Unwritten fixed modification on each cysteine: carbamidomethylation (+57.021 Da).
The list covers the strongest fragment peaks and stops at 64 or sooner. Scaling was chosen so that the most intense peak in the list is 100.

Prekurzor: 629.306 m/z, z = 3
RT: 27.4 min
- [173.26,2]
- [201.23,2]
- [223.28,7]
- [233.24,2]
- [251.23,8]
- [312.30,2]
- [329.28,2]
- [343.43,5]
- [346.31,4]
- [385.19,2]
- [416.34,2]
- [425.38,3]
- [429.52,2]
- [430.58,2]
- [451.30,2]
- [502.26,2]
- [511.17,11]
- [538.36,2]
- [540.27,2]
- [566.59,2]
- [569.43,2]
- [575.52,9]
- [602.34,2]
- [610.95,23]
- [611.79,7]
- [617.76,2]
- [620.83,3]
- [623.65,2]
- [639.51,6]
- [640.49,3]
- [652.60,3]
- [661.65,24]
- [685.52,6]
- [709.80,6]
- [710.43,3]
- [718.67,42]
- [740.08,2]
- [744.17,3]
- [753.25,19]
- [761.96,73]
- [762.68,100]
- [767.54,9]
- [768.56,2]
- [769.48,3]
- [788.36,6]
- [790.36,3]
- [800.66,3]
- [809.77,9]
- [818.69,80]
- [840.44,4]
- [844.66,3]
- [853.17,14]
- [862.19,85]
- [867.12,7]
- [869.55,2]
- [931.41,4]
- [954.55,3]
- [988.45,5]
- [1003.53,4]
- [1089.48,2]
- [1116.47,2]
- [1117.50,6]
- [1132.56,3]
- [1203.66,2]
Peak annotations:
685.52  y6
429.52  y8++ +GD
511.17  y9++ +Y
575.52  y10++ +E
610.95  y11++ +A
661.65  y12++ +T
718.67  y13++ +N
761.96  y14++ +S
818.69  y15++ +I
862.19  y16++ +S
251.23  b2 +YS
451.30  b4 +IS
840.44  y8-NH3
1003.53  y9-NH3
1132.56  y10-NH3
853.17  y16-H2O++
753.25  y14-H2O++ or y14-NH3++
809.77  y15-H2O++ or y15-NH3++
Interpretation: YSISNTAEYGDVTRGPR
Est. probability: 99%
Modified residues: none; Calculated monoisotopic mass: 1884.8966 Da; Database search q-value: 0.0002; Order not fixed by the main ion series: G10-D11, V12-R17

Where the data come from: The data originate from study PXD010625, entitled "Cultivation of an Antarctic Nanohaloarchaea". Conditions of this sample: run type: fraction series; organism: Candidatus Nanohaloarchaeum antarcticus with Halorubrum lacusprofundi (enrichment co-culture); material: cells (whole cell protein extract); extract: SDS-PAGE gel slice, in-gel trypsin digest; fraction: gel slice below 52 kDa. The digesting enzyme was trypsin. Acquisition instrument: Orbitrap Fusion Lumos. Fragment tolerance: 0.5 m/z.